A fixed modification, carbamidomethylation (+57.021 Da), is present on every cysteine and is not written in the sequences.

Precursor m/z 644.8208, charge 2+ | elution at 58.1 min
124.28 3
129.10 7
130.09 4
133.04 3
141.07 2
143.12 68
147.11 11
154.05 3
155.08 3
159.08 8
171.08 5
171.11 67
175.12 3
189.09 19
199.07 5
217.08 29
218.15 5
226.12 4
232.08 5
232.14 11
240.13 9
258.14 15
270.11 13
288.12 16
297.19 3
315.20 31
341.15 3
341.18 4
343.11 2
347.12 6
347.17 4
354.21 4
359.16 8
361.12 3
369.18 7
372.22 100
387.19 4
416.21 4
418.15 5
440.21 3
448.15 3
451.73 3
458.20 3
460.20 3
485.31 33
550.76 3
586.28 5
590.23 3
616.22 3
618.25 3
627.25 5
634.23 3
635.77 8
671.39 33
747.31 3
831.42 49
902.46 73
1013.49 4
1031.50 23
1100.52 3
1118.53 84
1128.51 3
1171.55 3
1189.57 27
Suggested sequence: VASEACWLGPAK
Reliability: 99%
Modified residues: only the fixed ones
Chemical formula: C57H89N15O17S
Theoretical neutral mass: 1287.6282 Da
Share of listed intensity explained: 92%
Bond coverage: 11 of 11
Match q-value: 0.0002
Precursor neutral mass: 1287.627 Da
Order taken from the database: none
Fragment ions: y4 372.22 | y10 1118.53 | y8 902.46 | a2 143.12 | b2 171.11 | y7 831.42 | y6 671.39 | y5 485.31 | y3 315.20 | internal SE 217.08 | y11 1189.57 | y9 1031.50 | internal SE-CO 189.09 | internal ASE 288.12 | b3 258.14 | internal ASE-H2O 270.11 | y1 147.11 | b3-H2O 240.13 | internal ASEA 359.16 | internal AS 159.08 | b4-H2O 369.18 | y1-H2O 129.10 | internal CW 347.12 | internal SE-H2O 199.07 | internal AC 232.08 | y11-H2O²⁺ 586.28 | internal ACW 418.15 | y2 218.15 | y4-H2O 354.21 | b4 387.19 | y7²⁺ 416.21 | y1-NH3 130.09 | y9-H2O 1013.49 | internal GPA 226.12 | b6 618.25 | y10-H2O 1100.52 | internal GP 155.08 | y8²⁺ 451.73 | y3-H2O 297.19 | y11-H2O 1171.55 | internal SEAC 448.15 | y10-H2O²⁺ 550.76 | internal CWL 460.20 | imm C(cam) 133.04 | internal EAC 361.12 | b5-H2O 440.21 | internal EAC-H2O 343.11 | internal AS-H2O 141.07

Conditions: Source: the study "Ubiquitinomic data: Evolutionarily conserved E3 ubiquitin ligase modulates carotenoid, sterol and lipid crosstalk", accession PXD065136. Species sampled: Phaffia rhodozyma. The sample: strain: CBS 6938; genotype: wild type; material: cells; time: 12 h culture; extract: K-ε-GG ubiquitin remnant peptide enrichment. The proteins had been digested by trypsin. Spectra were acquired by HCD fragmentation; the instrument was Q Exactive HF-X.